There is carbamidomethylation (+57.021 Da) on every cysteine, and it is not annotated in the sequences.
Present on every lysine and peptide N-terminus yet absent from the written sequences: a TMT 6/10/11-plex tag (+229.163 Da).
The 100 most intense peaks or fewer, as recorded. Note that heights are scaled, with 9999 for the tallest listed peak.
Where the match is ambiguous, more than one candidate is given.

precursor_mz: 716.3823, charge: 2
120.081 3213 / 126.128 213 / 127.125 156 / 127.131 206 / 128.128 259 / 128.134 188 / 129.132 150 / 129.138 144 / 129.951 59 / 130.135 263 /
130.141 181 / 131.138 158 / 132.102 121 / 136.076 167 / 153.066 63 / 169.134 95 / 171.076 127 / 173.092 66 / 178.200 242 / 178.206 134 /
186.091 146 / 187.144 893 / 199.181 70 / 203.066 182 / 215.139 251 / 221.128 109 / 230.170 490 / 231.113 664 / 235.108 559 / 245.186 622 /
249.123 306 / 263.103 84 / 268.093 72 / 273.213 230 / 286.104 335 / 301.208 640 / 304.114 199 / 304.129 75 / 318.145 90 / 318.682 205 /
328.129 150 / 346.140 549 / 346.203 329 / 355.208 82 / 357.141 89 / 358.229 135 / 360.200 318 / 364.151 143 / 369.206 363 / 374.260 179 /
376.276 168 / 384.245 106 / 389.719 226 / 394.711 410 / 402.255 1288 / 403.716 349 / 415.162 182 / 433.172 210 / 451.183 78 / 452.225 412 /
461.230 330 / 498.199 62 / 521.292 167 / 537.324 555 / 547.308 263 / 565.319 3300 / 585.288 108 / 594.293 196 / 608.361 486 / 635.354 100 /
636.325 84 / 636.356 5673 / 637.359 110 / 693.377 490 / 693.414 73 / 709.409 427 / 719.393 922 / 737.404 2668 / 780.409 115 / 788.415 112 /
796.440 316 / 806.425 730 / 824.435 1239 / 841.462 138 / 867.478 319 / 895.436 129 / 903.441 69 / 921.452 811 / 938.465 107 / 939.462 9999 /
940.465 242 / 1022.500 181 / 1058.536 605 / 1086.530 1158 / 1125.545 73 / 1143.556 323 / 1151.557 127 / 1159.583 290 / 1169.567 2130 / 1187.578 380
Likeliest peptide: ATYATSDFTLL (0.99)
PTMs: only the fixed ones | Molecular formula: C63[13C]4H103N12[15N]O21 | Theoretical neutral mass: 1430.7496 Da | Precursor error: +0.3 ppm | Matched intensity: 85% | Cleavages seen: 10 of 10 | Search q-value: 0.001 | Order taken from the database: none
Peaks accounted for:
mz,ion
939.462,b7
636.356,b4
565.319,b3
120.081,immonium F
737.404,b5
1169.567,b9-H2O
402.255,b2
824.435,b6
1086.530,b8
719.393,b5-H2O
187.144,int. TL-CO
921.452,b7-H2O
806.425,b6-H2O
231.113,int. FT-H2O
301.208,b1
245.186,y2
1058.536,a8
235.108,int. YA
537.324,a3
346.140,int. DFT-H2O
230.170,tag ion
608.361,a4
709.409,a5
1187.578,b9
286.104,int. TSD-H2O
796.440,a6
249.123,int. FT
1159.583,a9
130.135,reporter ion
547.308,b3-H2O
128.128,reporter ion
215.139,int. TL
940.465,b7 isotope
273.213,a1
126.128,reporter ion
127.131,reporter ion
304.114,int. TSD
128.134,reporter ion
203.066,int. SD
130.141,reporter ion
374.260,a2
136.076,immonium Y
131.138,reporter ion
127.125,reporter ion
129.132,reporter ion
129.138,reporter ion
364.151,int. DFT
132.102,y1
637.359,b4 isotope
221.128,int. FT-CO
384.245,b2-H2O
263.103,int. DF
451.183,int. TSDF
173.092,int. AT

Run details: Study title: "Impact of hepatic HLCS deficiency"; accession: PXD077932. The sample analysed here came from Mus musculus. Sample conditions: run type: fraction series; material: liver; genotype: Hlcs floxed; time: 24 h fasted; tmt mix: eGFP-injected control and iCre-injected Hlcs liver knockout; fraction: 2. Proteins were cut into peptides with trypsin. MS instrument: Orbitrap Fusion Lumos | fragmentation: HCD.